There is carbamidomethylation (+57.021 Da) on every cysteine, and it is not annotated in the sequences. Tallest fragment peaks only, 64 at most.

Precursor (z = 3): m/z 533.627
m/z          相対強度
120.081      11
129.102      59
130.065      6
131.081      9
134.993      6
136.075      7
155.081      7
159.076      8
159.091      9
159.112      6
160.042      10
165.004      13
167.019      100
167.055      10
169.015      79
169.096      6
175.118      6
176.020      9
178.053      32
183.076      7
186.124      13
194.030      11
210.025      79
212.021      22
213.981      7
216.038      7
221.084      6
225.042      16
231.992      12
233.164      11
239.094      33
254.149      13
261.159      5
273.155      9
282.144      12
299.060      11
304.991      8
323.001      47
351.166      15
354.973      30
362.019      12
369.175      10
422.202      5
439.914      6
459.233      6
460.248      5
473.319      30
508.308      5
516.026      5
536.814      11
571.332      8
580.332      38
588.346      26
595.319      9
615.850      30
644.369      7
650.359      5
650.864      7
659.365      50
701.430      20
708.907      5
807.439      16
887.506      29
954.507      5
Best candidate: [Gln->pyro-Glu]-QAVSASGKWLDGIRK
Match confidence: almost certain, 99%
Elemental formula: C71H115N21O21; Calculated mass: 1597.8576 Da; Intensity explained: 38%; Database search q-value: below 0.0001; Residues whose order the peaks leave open: Q1-A2, G12-K15
What each peak is:
y4	473.319
y5 +D	588.346
y6 +L	701.430
y7 +W	887.506
y8(2+) +K	508.308
y9(2+) +G	536.814
y10(2+) +S	580.332
y11(2+) +A	615.850
y12(2+) +S	659.365
y12(3+)	439.914
y13(2+) +V	708.907
b2 +[Gln->pyro-Glu]-QA	183.076
b3 +V	282.144
b4 +S	369.175
y1-H2O	129.102
y10-H2O(2+)	571.332
y12-H2O(2+)	650.359
b4-H2O	351.166
b5-H2O	422.202
a2	155.081
a3	254.149
SGK internal	273.155
SGKW internal	459.233
immonium W	159.091
y12-H2O(2+)+i	650.864

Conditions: Organisms in this study: Homo sapiens and Mus musculus. Protease: trypsin. Source instrument: Q Exactive.